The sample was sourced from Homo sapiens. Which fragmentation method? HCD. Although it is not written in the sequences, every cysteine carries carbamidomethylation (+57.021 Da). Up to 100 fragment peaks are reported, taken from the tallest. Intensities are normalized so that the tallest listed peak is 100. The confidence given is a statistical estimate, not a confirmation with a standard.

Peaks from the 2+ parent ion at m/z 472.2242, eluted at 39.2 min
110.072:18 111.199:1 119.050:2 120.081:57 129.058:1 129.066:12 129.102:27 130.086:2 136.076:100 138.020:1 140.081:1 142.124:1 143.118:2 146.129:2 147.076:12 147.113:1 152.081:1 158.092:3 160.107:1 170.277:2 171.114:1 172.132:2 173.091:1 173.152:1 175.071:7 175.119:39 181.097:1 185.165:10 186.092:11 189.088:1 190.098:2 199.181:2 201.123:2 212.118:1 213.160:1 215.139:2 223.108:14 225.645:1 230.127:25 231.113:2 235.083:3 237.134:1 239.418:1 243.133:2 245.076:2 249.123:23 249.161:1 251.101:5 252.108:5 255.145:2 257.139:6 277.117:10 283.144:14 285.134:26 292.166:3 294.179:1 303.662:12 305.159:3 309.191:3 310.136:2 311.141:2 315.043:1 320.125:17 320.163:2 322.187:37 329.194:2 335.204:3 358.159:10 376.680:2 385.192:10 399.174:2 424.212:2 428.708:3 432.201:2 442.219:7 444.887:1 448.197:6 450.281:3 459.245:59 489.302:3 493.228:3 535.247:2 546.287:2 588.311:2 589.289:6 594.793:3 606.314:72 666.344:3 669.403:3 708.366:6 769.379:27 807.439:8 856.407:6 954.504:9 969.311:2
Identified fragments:
mz,ion
175.119,y1 +R
322.187,y2 +F
459.245,y3 +H
606.314,y4 +F
303.662,y4^2
769.379,y5 +Y
385.192,y5^2
856.407,y6 +S
428.708,y6^2
175.071,b2 +SS
158.092,y1-NH3
305.159,y2-NH3
442.219,y3-NH3
589.289,y4-NH3
376.680,y5-NH3^2
320.125,b3-H2O
147.076,a2
310.136,a3
223.108,internal SY-CO
251.101,internal SY
257.139,internal FH-CO
283.144,internal YF-CO
285.134,internal FH
311.141,internal YF
432.201,internal FHF
448.197,internal YFH
110.072,imm. H
120.081,imm. F
136.076,imm. Y
Candidates:
- SSYFHFR 0.99
Matched intensity: 69%
Organism: Homo sapiens